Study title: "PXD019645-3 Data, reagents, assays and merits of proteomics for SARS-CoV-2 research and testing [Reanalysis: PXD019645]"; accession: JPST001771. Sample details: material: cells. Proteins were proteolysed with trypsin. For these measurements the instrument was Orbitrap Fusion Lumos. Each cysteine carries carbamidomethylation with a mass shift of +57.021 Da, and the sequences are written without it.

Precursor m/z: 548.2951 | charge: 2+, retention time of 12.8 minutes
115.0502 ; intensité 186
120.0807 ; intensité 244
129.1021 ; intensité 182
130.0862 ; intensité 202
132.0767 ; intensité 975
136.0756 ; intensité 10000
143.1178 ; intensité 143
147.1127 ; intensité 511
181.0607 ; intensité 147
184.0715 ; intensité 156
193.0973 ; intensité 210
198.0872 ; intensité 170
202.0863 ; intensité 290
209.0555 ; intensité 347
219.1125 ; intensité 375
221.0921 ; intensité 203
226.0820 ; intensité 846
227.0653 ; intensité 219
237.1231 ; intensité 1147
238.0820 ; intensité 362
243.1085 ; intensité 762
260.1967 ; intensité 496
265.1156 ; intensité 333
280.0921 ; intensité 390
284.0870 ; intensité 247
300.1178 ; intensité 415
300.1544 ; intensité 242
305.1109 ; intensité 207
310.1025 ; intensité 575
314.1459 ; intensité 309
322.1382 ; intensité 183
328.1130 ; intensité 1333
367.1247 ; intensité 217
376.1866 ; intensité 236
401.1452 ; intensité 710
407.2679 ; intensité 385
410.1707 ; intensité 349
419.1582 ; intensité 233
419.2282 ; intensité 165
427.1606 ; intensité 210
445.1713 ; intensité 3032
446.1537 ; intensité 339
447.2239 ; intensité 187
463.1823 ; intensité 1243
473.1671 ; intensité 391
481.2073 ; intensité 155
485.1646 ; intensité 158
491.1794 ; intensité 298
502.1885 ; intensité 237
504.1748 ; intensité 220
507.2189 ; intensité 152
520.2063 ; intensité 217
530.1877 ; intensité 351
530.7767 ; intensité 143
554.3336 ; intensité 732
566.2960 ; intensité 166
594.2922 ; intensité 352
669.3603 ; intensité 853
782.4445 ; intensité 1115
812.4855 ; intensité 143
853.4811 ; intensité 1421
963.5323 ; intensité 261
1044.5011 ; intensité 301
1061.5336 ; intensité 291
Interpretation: NQALDFFIK
Confidence: 0.99
Molecular formula: C52H78N12O14
Precursor error: -0.4 ppm
Explained intensity: 25%
Bonds covered: 7 of 8
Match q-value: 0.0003
Precursor neutral mass: 1094.576 Da
Peak annotations: 147.11 [y1]; 260.20 [y2]; 407.27 [y3]; 554.33 [y4]; 669.36 [y5]; 782.44 [y6]; 853.48 [y7]; 243.11 [b2]; 314.15 [b3]; 129.10 [y1-H2O]; 130.09 [y1-NH3]; 963.53 [y8-H2O]; 226.08 [b2-NH3]; 300.15 [int ALD]; 376.19 [int LDF]; 410.17 [int DFF]; 447.22 [int ALDF]; 120.08 [imm. F]